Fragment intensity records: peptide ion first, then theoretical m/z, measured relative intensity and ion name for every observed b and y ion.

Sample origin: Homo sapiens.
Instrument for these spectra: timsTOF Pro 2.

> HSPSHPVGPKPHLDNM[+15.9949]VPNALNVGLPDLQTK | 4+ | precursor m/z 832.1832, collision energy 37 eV
BEGIN PEAKS
409.18 ... 57 [b4]
489.30 ... 64 [y4]
542.80 ... 100 [y10++]
604.33 ... 71 [y5]
701.38 ... 82 [y6]
814.47 ... 38 [y7]
871.49 ... 96 [y8]
923.95 ... 83 [b17++]
970.56 ... 48 [y9]
1065.02 ... 91 [b20++]
1084.60 ... 60 [y10]
1256.63 ... 94 [b24++]
END PEAKS

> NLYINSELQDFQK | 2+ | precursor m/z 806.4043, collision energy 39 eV
BEGIN PEAKS
391.20 ... 100 [b3]
537.27 ... 78 [y4]
618.32 ... 50 [b5]
665.33 ... 92 [y5]
705.36 ... 52 [b6]
778.41 ... 46 [y6]
834.40 ... 47 [b7]
907.45 ... 40 [y7]
947.48 ... 46 [b8]
994.48 ... 44 [y8]
1108.53 ... 63 [y9]
1221.61 ... 27 [y10]
1384.67 ... 28 [y11]
END PEAKS

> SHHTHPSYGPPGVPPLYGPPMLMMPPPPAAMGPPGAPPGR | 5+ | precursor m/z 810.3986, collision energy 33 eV
BEGIN PEAKS
326.18 ... 45 [y7++]
374.71 ... 40 [y8++]
403.22 ... 50 [y9++]
426.25 ... 45 [y4]
502.72 ... 34 [b9++]
504.26 ... 28 [y11++]
554.30 ... 19 [y6]
588.30 ... 39 [y13++]
600.26 ... 24 [b5]
628.28 ... 33 [b12++]
636.83 ... 37 [y14++]
651.36 ... 31 [y7]
677.82 ... 100 [b13++]
685.36 ... 61 [y15++]
726.34 ... 37 [b14++]
733.88 ... 63 [y16++]
748.41 ... 26 [y8]
805.43 ... 25 [y9]
831.41 ... 42 [b16++]
912.94 ... 61 [b17++]
921.46 ... 54 [y19++]
936.47 ... 8 [y10]
941.46 ... 24 [b18++]
947.41 ... 35 [b8]
989.98 ... 30 [b19++]
1004.43 ... 40 [b9]
1035.51 ... 33 [y21++]
1038.51 ... 32 [b20++]
1078.55 ... 17 [y12]
1104.03 ... 31 [b21++]
1112.55 ... 43 [y23++]
1160.57 ... 52 [b22++]
1175.60 ... 16 [y13]
1194.08 ... 14 [y24++]
1226.09 ... 39 [b23++]
1291.61 ... 20 [b24++]
1299.15 ... 32 [y26++]
1354.63 ... 22 [b13]
END PEAKS

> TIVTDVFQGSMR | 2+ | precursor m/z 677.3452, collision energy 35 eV
BEGIN PEAKS
215.14 ... 38 [b2]
306.16 ... 51 [y2]
314.21 ... 47 [b3]
415.26 ... 42 [b4]
450.21 ... 30 [y4]
530.28 ... 24 [b5]
578.27 ... 41 [y5]
629.35 ... 24 [b6]
725.34 ... 100 [y6]
824.41 ... 35 [y7]
904.48 ... 23 [b8]
939.44 ... 21 [y8]
1040.48 ... 57 [y9]
1139.55 ... 28 [y10]
1252.64 ... 23 [y11]
END PEAKS

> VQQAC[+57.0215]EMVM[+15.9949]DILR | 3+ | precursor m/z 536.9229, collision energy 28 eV
BEGIN PEAKS
288.20 ... 48 [y2]
332.18 ... 59 [y5++]
356.19 ... 92 [b3]
401.29 ... 100 [y3]
516.31 ... 89 [y4]
663.35 ... 38 [y5]
716.30 ... 80 [b6]
762.42 ... 56 [y6]
847.34 ... 34 [b7]
893.46 ... 23 [y7]
END PEAKS